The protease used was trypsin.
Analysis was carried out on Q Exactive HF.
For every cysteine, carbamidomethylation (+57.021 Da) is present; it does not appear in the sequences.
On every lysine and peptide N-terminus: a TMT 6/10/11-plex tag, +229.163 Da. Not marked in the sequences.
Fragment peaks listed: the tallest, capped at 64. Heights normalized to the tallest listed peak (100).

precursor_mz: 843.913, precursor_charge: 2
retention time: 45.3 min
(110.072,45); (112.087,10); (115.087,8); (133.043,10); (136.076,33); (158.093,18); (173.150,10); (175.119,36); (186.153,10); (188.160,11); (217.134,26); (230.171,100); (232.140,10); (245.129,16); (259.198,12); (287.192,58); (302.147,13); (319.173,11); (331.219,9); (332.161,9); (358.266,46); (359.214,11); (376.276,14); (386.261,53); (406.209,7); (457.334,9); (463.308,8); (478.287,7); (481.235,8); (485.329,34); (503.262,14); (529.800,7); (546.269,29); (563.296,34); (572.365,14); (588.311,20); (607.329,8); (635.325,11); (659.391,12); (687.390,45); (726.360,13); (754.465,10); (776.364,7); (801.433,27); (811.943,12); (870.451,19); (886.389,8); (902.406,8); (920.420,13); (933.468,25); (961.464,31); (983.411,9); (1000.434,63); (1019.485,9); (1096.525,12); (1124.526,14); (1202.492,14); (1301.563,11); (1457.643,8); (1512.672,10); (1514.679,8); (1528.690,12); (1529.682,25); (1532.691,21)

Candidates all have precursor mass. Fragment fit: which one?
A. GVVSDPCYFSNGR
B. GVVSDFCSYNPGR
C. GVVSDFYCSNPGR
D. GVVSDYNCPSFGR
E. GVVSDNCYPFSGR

E. The b and y ion matches total 11 for A, 11 for B, 11 for C, 13 for D and 17 for E.

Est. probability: 99%
Fragment assignments:
  112.09 imm. R-NH3
  133.04 imm. C(cam)
  136.08 imm. Y
  158.09 y1-NH3
  175.12 y1
  217.13 internal-PF-CO
  230.17 intact tag
  232.14 y2
  245.13 internal-PF
  259.20 a1
  287.19 b1
  302.15 y3-NH3
  319.17 y3
  332.16 internal-PFS
  358.27 a2
  386.26 b2
  457.33 a3
  485.33 b3
  546.27 y5-NH3
  563.30 y5
  572.37 b4
  659.39 a5
  687.39 b5
  726.36 y6
  801.43 b6
  886.39 y7
  933.47 a7
  961.46 b7
  983.41 y8-NH3
  1000.43 y8
  1096.53 a8
  1124.53 b8
  1202.49 y10
  1301.56 y11